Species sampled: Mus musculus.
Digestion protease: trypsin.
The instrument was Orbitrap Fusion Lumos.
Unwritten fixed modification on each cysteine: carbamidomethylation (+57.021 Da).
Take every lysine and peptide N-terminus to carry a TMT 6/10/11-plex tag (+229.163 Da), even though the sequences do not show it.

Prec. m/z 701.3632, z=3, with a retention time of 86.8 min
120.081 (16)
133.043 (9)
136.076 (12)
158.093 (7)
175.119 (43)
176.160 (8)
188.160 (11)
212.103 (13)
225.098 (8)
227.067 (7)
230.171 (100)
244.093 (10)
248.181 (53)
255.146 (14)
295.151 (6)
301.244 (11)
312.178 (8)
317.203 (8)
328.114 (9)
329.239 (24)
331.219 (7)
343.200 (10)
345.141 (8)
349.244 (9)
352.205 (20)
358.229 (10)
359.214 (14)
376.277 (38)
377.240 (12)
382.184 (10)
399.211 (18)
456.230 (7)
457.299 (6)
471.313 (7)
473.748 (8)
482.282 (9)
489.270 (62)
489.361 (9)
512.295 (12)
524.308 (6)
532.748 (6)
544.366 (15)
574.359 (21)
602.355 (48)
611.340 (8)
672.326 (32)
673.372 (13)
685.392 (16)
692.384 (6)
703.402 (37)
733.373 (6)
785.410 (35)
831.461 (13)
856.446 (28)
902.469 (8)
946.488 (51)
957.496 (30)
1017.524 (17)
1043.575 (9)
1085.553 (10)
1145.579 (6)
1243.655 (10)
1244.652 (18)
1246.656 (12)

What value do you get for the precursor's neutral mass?
Applying (m/z − 1.00728) × 3 yields 2101.068 Da.

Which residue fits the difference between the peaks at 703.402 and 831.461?
Gap 128.059: glutamine (Q), residue mass 128.059.

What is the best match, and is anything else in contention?
VCITQDAQTALCISHR
Estimated probability: 0.99

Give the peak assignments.
ion	m/z
Imm-C(cam)	133.043
y1-NH3	158.093
y1	175.119
internal SH	225.098
intact tag	230.171
internal QD	244.093
y2-NH3	295.151
a1	301.244
y2	312.178
b1	329.239
internal ITQ	343.200
internal TQD	345.141
y3-NH3	382.184
y3	399.211
b2	489.270
y4	512.295
a3	574.359
b3	602.355
y5	672.326
b4-H2O	685.392
b4	703.402
y6	785.410
b5	831.461
y7	856.446
b6	946.488
y8	957.496
b7	1017.524
y9	1085.553
b8	1145.579

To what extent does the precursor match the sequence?
We calculate m/z 701.3610, so the error is +3.2 ppm.

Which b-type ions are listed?
b1, b2, b3, b4, b5, b6, b7 and b8.

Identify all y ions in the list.
y1, y2, y3, y4, y5, y6, y7, y8 and y9.

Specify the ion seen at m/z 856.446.
The peak at m/z 856.446 is the ion y7, which here means the last 7 residues (ALCISHR), charge 1+.